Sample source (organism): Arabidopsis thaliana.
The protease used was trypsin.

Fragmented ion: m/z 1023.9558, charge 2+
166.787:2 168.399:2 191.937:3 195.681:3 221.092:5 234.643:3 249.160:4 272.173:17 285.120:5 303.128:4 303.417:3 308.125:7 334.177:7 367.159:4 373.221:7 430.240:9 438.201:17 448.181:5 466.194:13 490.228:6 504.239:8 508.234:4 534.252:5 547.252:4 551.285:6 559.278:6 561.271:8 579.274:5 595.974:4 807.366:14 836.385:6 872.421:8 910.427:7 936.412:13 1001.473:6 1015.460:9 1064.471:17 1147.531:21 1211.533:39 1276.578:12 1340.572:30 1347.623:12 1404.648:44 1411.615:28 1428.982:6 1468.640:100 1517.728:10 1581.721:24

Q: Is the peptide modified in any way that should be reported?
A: Yes (oxidation on M14).

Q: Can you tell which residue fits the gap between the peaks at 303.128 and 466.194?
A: Gap: 163.066 | Match: tyrosine (Y) | Residue mass: 163.063

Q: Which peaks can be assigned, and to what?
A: 1468.64 -> y13+, 1404.65 -> y13-CH4SO+, 1211.53 -> y10+, 1340.57 -> y11+, 1411.62 -> y12+, 1581.72 -> y14+, 1147.53 -> y10-CH4SO+, 438.20 -> a5+, 1064.47 -> y9+, 272.17 -> y2+, 807.37 -> y7+, 936.41 -> y8+, 466.19 -> b5+, 1347.62 -> y12-CH4SO+, 1276.58 -> y11-CH4SO+, 1517.73 -> y14-CH4SO+, 1015.46 -> prec-NH3++, 430.24 -> y4+, 561.27 -> b6-H2O+, 334.18 -> int(GYL), 308.13 -> int(SGY), 373.22 -> y3+, 551.29 -> a6+, 559.28 -> y5+, 836.39 -> b9+, 579.27 -> b6+, 285.12 -> b4-H2O+, 221.09 -> int(GY), 448.18 -> b5-H2O+, 303.13 -> b4+

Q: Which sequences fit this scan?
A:
  ASSGYLGAEFQETM(+15.99)EGTPR (0.99)

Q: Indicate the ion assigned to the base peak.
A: m/z 1468.640 is due to y13+, that is, the last 13 residues (GAEFQETMEGTPR), charge 1+.